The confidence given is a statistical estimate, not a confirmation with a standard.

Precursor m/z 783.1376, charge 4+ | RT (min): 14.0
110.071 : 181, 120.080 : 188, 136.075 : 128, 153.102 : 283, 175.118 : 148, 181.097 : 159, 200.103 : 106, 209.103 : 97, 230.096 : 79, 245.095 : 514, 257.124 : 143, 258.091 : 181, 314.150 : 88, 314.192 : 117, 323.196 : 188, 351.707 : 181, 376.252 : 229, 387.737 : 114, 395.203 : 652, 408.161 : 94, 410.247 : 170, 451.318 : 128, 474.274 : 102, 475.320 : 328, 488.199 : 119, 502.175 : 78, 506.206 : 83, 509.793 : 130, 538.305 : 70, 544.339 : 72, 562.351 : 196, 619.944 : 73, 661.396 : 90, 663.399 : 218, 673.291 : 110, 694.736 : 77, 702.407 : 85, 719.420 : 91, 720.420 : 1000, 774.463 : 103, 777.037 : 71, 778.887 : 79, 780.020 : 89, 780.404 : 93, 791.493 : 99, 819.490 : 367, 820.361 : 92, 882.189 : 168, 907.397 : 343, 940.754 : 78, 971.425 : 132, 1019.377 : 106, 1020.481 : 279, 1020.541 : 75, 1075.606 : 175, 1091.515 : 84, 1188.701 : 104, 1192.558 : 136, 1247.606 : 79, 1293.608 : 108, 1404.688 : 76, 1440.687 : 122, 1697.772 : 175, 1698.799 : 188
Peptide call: [+304.2071]-AVSTGVQAGIPM[+15.9949]PC[+57.0215]FTTALSFYDGYR
Match probability: 99%
Alternative assignments: none
Mods: a TMTpro tag on the N-terminus, oxidation on M12 and carbamidomethylation on C14; Precursor error: -1.9 ppm; Bonds covered: 19 of 25; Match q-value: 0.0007; Protein match: 6-phosphogluconate dehydrogenase, decarboxylating (PGD, P52209); Residues: 409-434; Organism: Homo sapiens; Precursor neutral mass: 3128.521 Da; Residues whose order the peaks leave open: Q7-G9, P11-M12, P13-C14, Y22-D23, G24-Y25
Peak annotations: b5+ 720.420, y3+ 395.203, internal PM[+15.9949] 245.095, b6+ 819.490, y7+ 907.397, b2+ 475.320, y8+ 1020.481, b1+ 376.252, b4+ 663.399, b3+ 562.351, imm(F) 120.080, internal PC[+57.0215] 258.091, b9+ 1075.606, y14+ 1697.772, y1+ 175.118, internal QAG 257.124, y10+ 1192.558, y16++ 971.425, imm(Y) 136.075, y12+ 1440.687, y5+ 673.291, y11+ 1293.608, internal QA 200.103, b10+ 1188.701, a6+ 791.493, y6+ 820.361, b5-H2O+ 702.407, y9+ 1091.515, internal PC[+57.0215]FT 506.206, internal PC[+57.0215]-CO 230.096, precursor-NH3++++ 778.887, internal PM[+15.9949]PC[+57.0215] 502.175, b3-H2O+ 544.339

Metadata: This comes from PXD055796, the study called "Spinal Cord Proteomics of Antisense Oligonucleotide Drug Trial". The analysed material came from Homo sapiens. Recorded for this sample: run type: fraction series; material: spinal cord tissue; extract: high-pH reversed-phase peptide fraction; fraction: 24. Digestion: trypsin. The mass spectrometer used was Orbitrap Astral, with HCD as the fragmentation method.